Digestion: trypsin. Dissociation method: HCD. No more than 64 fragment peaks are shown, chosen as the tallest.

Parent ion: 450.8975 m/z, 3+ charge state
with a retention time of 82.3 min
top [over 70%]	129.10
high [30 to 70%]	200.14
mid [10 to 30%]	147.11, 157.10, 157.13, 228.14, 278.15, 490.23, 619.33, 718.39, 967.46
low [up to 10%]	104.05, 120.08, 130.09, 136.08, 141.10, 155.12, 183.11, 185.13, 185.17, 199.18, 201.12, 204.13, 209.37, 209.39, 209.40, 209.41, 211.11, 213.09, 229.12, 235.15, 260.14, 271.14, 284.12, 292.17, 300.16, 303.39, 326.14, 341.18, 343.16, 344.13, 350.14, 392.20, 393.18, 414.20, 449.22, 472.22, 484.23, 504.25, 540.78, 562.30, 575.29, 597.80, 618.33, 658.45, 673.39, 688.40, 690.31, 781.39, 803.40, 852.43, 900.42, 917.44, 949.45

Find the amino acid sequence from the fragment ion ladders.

From precursor m/z 450.8975 and charge 3+, the neutral mass comes to 1349.671 Da.

Start at 19.018 (water plus a proton) and follow the y series from the C-terminus:
y1 147.11: +128.09 = K
y2 278.15: +131.04 = M
y3 393.18: +115.03 = D
y4 490.23: +97.05 = P
y5 618.33: +128.10 = K
y6 781.39: +163.06 = Y
y7 852.43: +71.04 = A
y8 967.46: +115.03 = D
How far from the last y ion to MH+? 383.22 = a stretch that the mass alone does not identify

b ions: N-terminus first, starting mass one proton (1.007):
b? 157.10: +156.09 = a gap that may be R, or G + V (this step gives no order)
b? 271.14: +114.04 = N

Joining the ladders at b 271.14 and y 967.46: 113.09 = L/I

The steps fix [156.09]NLDAYKPDMK, where a mass stands for residues that they leave open. Read L as L or I.

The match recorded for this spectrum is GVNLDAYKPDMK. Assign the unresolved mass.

GV accounts for the 156.09 gap (calc. 156.090).
Its calculated mass is 1349.665 Da, and the precursor gives 1349.671.

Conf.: secure
Identified fragments: 104.05 -> Imm-M | 129.10 -> a2 | 130.09 -> y1-NH3 | 136.08 -> Imm-Y | 147.11 -> y1 | 157.10 -> b2 | 200.14 -> internal NL-CO | 201.12 -> internal LD-CO | 213.09 -> internal PD | 228.14 -> internal NL | 229.12 -> internal LD | 260.14 -> y2-H2O | 271.14 -> b3 | 278.15 -> y2 | 292.17 -> internal YK | 300.16 -> internal LDA | 341.18 -> internal KPD | 343.16 -> internal NLD | 344.13 -> internal PDM | 350.14 -> internal DAY | 393.18 -> y3 | 414.20 -> internal NLDA | 472.22 -> y4-H2O | 484.23 -> y8++ | 490.23 -> y4 | 504.25 -> internal YKPD | 540.78 -> y9++ | 597.80 -> y10++ | 618.33 -> y5 | 781.39 -> y6 | 852.43 -> y7 | 949.45 -> y8-H2O | 967.46 -> y8